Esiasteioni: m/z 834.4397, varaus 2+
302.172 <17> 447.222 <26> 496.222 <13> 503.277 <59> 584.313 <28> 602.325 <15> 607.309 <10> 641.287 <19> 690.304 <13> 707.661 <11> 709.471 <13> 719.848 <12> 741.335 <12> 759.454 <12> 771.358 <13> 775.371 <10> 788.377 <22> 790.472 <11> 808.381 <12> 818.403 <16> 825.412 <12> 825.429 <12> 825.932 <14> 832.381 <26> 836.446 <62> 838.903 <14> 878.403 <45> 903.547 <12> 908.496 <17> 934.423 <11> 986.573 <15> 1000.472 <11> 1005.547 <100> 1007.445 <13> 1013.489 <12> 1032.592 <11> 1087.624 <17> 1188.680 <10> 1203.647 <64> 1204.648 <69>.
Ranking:
1) TLSYPTPPLNPQSPR | strong, 90%
Mass error: -1.8 ppm | Matched intensity: 47% | Bond coverage: 5 of 14 | Measured neutral mass: 1666.865 Da
Identified fragments: {"302.172": "b3", "447.222": "b4-H2O", "503.277": "y9 2+", "584.313": "y5", "602.325": "y11 2+", "825.429": "parent-H2O 2+", "825.932": "parent-NH3 2+", "908.496": "y8", "1005.547": "y9", "1203.647": "y11", "1204.648": "y11 M+1"}

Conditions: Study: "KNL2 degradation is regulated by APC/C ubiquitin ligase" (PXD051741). The sample was prepared from Arabidopsis thaliana. Conditions of this sample: extract: IgG bead affinity purification, in-gel tryptic digest. Digested with trypsin. Recorded on maXis.